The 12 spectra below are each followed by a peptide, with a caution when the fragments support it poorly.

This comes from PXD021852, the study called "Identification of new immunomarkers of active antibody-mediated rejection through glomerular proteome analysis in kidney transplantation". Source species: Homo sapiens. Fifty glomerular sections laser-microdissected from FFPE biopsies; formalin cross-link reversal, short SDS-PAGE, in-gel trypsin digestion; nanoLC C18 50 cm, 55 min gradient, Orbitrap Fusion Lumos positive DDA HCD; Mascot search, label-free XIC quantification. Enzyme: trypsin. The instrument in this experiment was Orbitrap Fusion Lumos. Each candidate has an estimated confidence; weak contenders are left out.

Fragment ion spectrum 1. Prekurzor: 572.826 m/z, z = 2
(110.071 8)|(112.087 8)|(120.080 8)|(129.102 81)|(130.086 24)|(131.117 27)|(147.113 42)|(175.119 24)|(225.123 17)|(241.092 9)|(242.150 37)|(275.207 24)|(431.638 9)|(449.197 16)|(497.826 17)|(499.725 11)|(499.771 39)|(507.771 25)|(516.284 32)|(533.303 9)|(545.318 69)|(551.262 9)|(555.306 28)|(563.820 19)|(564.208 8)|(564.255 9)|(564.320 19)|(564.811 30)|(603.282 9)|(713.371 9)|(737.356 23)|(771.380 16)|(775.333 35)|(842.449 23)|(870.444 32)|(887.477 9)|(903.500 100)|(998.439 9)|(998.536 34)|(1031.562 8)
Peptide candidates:
- LQGEIAHVKK with a sodium ion in place of a proton (+21.982 Da); the site is not settled (90%)
Source protein: Keratin, type II cytoskeletal 2 epidermal (KRT2, P35908)
Ion assignments: 147.113 y1 | 275.207 y2 | 903.500 y8 | 1031.562 y9 | 516.284 y9²⁺ | 242.150 b2 | 771.380 b7 | 870.444 b8 | 998.536 b9 | 499.771 b9²⁺ | 129.102 y1-H2O | 130.086 y1-NH3 | 507.771 y9-NH3²⁺ | 225.123 b2-NH3 | 842.449 a8 | 563.820 prec-H2O²⁺ | 110.071 immonium H | 564.320 prec-H2O²⁺+i

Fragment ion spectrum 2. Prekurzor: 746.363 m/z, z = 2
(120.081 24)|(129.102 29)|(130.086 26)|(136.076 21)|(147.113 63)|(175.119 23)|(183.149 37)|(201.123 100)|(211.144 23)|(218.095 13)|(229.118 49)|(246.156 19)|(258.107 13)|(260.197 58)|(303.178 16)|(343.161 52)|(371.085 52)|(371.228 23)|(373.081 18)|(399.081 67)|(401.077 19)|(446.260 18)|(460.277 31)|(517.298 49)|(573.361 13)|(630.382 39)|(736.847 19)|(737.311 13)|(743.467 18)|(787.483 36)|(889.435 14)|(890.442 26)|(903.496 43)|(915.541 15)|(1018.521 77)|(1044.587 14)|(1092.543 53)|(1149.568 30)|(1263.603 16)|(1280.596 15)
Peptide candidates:
- DLNMDC[Carbamidomethyl]IIAE[Carbamidomethyl]IK (75%)
Ion assignments: 147.113 y1 | 260.197 y2 | 446.260 y3 | 517.298 y4 | 630.382 y5 | 743.467 y6 | 903.496 y7 | 1018.521 y8 | 1149.568 y9 | 1263.603 y10 | 229.118 b2 | 343.161 b3 | 129.102 y1-H2O | 130.086 y1-NH3 | 201.123 a2 | 258.107 AE[Carbamidomethyl] internal

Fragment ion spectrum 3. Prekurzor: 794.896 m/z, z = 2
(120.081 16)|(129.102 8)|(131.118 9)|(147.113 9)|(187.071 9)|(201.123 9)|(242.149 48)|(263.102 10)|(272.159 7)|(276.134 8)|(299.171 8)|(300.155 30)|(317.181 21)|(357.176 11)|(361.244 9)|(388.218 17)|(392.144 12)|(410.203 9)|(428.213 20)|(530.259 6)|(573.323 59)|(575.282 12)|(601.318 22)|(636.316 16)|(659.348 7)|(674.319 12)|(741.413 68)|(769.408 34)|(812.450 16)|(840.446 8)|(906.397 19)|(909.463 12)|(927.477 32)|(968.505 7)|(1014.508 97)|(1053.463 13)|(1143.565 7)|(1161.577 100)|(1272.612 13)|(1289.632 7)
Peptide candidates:
- ADLQFSS[Formyl]APAPDTLK (85%)
Calculated mass: 1587.7781 Da
Matched intensity: 74%
Source protein: Collagen alpha-4(IV) chain (COL4A4, P53420)
Residues the ladder does not order: A1-D2, P9-A10, P11-D12, T13-L14
Ion assignments: 147.113 y1 | 361.244 y3 | 573.323 y5 | 741.413 y7 | 812.450 y8 | 927.477 y9 | 1014.508 y10 | 1161.577 y11 | 1289.632 y12 | 187.071 b2 | 300.155 b3 | 428.213 b4 | 575.282 b5 | 129.102 y1-H2O | 909.463 y9-H2O | 1143.565 y11-H2O | 1272.612 y12-NH3 | 636.316 y12-H2O²⁺ | 410.203 b4-H2O | 272.159 a3 | 242.149 LQ internal | 276.134 QF internal | 357.176 DLQ internal | 120.081 immonium F

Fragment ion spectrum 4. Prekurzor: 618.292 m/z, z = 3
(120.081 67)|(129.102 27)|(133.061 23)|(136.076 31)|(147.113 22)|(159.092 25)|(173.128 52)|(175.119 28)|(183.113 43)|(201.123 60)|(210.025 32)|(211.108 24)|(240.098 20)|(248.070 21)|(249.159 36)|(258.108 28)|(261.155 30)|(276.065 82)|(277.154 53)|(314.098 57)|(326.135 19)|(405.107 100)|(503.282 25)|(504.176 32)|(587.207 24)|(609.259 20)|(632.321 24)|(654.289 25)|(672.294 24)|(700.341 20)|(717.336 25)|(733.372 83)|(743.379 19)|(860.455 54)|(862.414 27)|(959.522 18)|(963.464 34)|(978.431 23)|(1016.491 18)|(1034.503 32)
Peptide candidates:
- EVEQWFATQ[Deamidated]TEELNK (99%)
Calculated mass: 1851.8527 Da
Matched intensity: 39%
Residues the ladder does not order: E1-W5, E12-L13
Ion assignments: 147.113 y1 | 261.155 y2 | 503.282 y4 | 632.321 y5 | 733.372 y6 | 862.414 y7 | 963.464 y8 | 1034.503 y9 | 672.294 b5 | 129.102 y1-H2O | 1016.491 y9-H2O | 211.108 b2-H2O | 654.289 b5-H2O | 201.123 a2 | 120.081 immonium F | 159.092 immonium W

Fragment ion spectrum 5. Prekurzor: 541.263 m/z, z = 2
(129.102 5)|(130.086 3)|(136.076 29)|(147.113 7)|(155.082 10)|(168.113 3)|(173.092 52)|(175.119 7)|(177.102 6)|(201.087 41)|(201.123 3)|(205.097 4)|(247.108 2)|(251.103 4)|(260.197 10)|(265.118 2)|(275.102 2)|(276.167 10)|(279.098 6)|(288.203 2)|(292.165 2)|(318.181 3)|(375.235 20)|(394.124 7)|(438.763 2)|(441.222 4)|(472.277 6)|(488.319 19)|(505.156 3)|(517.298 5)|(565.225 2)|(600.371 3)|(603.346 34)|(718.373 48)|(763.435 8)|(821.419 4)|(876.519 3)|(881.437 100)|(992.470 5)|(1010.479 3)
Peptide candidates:
- AQ[Deamidated]YDDIVTR (99%)
Calculated mass: 1080.5088 Da
Matched intensity: 80%
Residues the ladder does not order: none
Ion assignments: 175.119 y1 | 276.167 y2 | 375.235 y3 | 488.319 y4 | 603.346 y5 | 718.373 y6 | 881.437 y7 | 441.222 y7²⁺ | 1010.479 y8 | 201.087 b2 | 992.470 y8-H2O | 173.092 a2 | 201.123 VT internal | 251.103 YD-CO internal | 279.098 YD internal | 394.124 YDD internal | 136.076 immonium Y

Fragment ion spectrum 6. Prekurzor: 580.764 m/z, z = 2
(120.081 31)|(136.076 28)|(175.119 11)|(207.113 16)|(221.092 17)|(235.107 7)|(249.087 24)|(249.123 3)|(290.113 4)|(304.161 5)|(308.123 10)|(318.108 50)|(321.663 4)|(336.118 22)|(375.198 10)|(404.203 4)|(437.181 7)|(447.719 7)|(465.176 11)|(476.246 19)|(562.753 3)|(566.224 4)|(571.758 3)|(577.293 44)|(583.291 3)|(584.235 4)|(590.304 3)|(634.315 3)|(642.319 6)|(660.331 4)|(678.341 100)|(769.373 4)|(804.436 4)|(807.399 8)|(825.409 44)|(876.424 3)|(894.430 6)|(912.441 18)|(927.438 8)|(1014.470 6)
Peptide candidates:
- [Formyl]-GYSFTTTAER (90%)
Calculated mass: 1159.5146 Da
Matched intensity: 90%
Residues the ladder does not order: G1-Y2
Ion assignments: 175.119 y1 | 304.161 y2 | 375.198 y3 | 476.246 y4 | 577.293 y5 | 678.341 y6 | 825.409 y7 | 912.441 y8 | 249.087 b2 | 336.118 b3 | 584.235 b5 | 660.331 y6-H2O | 807.399 y7-H2O | 404.203 y7-H2O²⁺ | 894.430 y8-H2O | 447.719 y8-H2O²⁺ | 318.108 b3-H2O | 465.176 b4-H2O | 566.224 b5-H2O | 221.092 a2 | 308.123 a3 | 571.758 prec-H2O²⁺ | 207.113 SF-CO internal | 235.107 SF internal | 249.123 FT internal | 120.081 immonium F | 136.076 immonium Y

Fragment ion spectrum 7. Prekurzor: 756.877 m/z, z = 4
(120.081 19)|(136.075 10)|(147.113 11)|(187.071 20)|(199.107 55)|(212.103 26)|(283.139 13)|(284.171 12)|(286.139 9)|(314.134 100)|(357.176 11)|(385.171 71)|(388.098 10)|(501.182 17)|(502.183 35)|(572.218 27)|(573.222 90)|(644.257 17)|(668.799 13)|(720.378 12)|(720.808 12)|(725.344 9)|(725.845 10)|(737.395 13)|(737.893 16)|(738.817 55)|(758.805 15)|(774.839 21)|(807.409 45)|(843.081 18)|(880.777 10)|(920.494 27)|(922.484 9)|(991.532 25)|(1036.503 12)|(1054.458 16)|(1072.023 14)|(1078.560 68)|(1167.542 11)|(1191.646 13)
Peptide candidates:
- [Formyl]-VADALTNAVAHVDDMPNALSALSDLHAHK (40%)
Ion assignments: 147.113 y1 | 284.171 y2 | 720.378 y6 | 807.409 y7 | 920.494 y8 | 991.532 y9 | 1078.560 y10 | 1191.646 y11 | 737.395 y14²⁺ | 843.081 y24³⁺ | 880.777 y25³⁺ | 199.107 b2 | 314.134 b3 | 385.171 b4 | 286.139 a3 | 357.176 a4 | 187.071 AD internal | 212.103 PN internal | 283.139 PNA internal | 737.893 y14²⁺+i

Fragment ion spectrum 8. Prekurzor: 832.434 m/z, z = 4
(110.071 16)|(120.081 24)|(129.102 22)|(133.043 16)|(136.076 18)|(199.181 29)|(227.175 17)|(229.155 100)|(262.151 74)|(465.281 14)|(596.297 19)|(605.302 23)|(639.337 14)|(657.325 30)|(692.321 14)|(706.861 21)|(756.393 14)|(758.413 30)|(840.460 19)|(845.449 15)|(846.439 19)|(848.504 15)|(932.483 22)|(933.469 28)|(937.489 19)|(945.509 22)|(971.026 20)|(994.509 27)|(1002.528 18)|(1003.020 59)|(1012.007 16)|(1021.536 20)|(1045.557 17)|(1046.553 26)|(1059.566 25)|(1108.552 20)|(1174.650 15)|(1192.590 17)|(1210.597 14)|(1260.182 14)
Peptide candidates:
- IITHPNFNGNTLDNDIM[Oxidation]LIKLSSPATLN[Deamidated]SR (55%)
- IITHPNFNGNTLDN[Deamidated]DIM[Oxidation]LIKLSSPATLNSR (15%)
Ion assignments (first sequence): 262.151 y2 | 846.439 y8 | 933.469 y9 | 1046.553 y10 | 1174.650 y11 | 945.509 y17²⁺ | 1003.020 y18²⁺ | 1059.566 y19²⁺ | 227.175 b2 | 465.281 b4 | 937.489 b8 | 994.509 b9 | 1108.552 b10 | 605.302 b11²⁺ | 971.026 y18-CH4SO²⁺ | 1192.590 b11-NH3 | 596.297 b11-H2O²⁺ | 199.181 a2 | 110.071 immonium H | 120.081 immonium F

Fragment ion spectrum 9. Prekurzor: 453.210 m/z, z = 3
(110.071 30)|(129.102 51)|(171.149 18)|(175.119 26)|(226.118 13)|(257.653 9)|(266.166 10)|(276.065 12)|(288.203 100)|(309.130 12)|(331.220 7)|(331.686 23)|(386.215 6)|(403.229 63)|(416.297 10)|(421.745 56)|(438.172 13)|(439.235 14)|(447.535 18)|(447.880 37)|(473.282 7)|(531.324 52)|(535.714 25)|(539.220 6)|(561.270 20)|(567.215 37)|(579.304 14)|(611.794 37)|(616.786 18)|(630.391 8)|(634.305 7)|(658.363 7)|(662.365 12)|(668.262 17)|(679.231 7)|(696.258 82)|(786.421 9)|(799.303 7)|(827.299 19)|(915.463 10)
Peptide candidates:
- [Carbamidomethyl]-NHEEEMKDLR (50%)
- NH[Carbamidomethyl]EEEMKDLR (25%)
Ion assignments (first sequence): 175.119 y1 | 288.203 y2 | 403.229 y3 | 531.324 y4 | 266.166 y4²⁺ | 662.365 y5 | 331.686 y5²⁺ | 309.130 b2 | 438.172 b3 | 567.215 b4 | 696.258 b5 | 827.299 b6 | 535.714 b8²⁺ | 257.653 y4-NH3²⁺ | 679.231 b5-NH3 | 539.220 a4 | 668.262 a5 | 799.303 a6 | 447.535 prec-NH3³⁺ | 110.071 immonium H

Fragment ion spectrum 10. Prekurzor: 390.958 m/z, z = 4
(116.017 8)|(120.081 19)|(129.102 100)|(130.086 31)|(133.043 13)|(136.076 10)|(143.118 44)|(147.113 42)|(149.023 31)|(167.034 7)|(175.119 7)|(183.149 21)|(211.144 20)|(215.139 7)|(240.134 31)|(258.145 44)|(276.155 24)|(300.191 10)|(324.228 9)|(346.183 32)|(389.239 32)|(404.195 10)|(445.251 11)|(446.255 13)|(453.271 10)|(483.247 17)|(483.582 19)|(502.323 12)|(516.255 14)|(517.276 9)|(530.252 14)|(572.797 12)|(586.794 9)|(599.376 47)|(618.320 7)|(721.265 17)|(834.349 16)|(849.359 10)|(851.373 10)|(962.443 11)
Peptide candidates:
- LK[Methyl]EC[Carbamidomethyl]C[Carbamidomethyl]EKPLLEK (50%)
- LKE[Methyl]C[Carbamidomethyl]C[Carbamidomethyl]EKPLLEK (15%)
- LKEC[Carbamidomethyl]C[Carbamidomethyl]E[Methyl]KPLLEK (15%)
- LKEC[Carbamidomethyl]C[Carbamidomethyl]EK[Methyl]PLLEK (5%)
Source protein: Albumin (ALB, P02768)
Ion assignments (first sequence): 147.113 y1 | 276.155 y2 | 389.239 y3 | 502.323 y4 | 599.376 y5 | 300.191 y5²⁺ | 483.247 y11³⁺ | 834.349 b6 | 962.443 b7 | 530.252 b8²⁺ | 586.794 b9²⁺ | 129.102 y1-H2O | 130.086 y1-NH3 | 258.145 y2-H2O | 324.228 PLL internal | 453.271 PLLE internal | 133.043 immonium C(cam) | 483.582 y11³⁺+i

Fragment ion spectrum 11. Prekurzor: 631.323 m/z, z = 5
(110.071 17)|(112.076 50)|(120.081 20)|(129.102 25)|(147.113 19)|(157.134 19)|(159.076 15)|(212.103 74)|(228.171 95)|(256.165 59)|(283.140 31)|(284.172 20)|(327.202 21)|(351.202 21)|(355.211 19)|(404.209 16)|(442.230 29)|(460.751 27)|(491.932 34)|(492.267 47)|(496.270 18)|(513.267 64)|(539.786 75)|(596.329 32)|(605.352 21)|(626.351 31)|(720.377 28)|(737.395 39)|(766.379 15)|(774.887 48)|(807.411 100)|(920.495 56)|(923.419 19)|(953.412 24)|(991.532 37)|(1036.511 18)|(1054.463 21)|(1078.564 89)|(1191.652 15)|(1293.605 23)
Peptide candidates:
- [Formyl]-KVADALTNAVAHVDDMPNALSALSDLHAHK (80%)
- K[Formyl]VADALTNAVAHVDDMPNALSALSDLHAHK (10%)
Source protein: Hemoglobin subunit alpha (HBA1, P69905)
Ion assignments (first sequence): 147.113 y1 | 284.172 y2 | 355.211 y3 | 492.267 y4 | 605.352 y5 | 720.377 y6 | 807.411 y7 | 404.209 y7²⁺ | 920.495 y8 | 460.751 y8²⁺ | 991.532 y9 | 496.270 y9²⁺ | 1078.564 y10 | 539.786 y10²⁺ | 1191.652 y11 | 596.329 y11²⁺ | 737.395 y14²⁺ | 491.932 y14³⁺ | 256.165 b2 | 327.202 b3 | 442.230 b4 | 513.267 b5 | 626.351 b6 | 774.887 b15²⁺ | 766.379 b15-NH3²⁺ | 129.102 a1 | 228.171 a2 | 159.076 SA internal | 212.103 PN internal | 283.140 PNA internal | 110.071 immonium H

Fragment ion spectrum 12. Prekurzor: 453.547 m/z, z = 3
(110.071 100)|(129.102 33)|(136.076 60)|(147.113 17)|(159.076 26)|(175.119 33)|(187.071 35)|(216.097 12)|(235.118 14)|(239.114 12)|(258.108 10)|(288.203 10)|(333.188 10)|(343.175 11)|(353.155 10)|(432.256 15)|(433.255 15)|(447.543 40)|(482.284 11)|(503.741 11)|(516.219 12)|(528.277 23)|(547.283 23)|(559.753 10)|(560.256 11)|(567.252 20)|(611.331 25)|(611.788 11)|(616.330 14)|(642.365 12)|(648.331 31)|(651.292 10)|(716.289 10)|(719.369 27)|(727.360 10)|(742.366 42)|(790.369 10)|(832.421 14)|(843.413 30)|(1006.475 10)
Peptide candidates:
- HTNYTMEH[Carbamidomethyl]IR (75%)
Ion assignments: 175.119 y1 | 288.203 y2 | 482.284 y3 | 611.331 y4 | 742.366 y5 | 843.413 y6 | 1006.475 y7 | 503.741 y7²⁺ | 239.114 b2 | 353.155 b3 | 516.219 b4 | 447.543 prec-H2O³⁺ | 216.097 TN internal | 110.071 immonium H | 136.076 immonium Y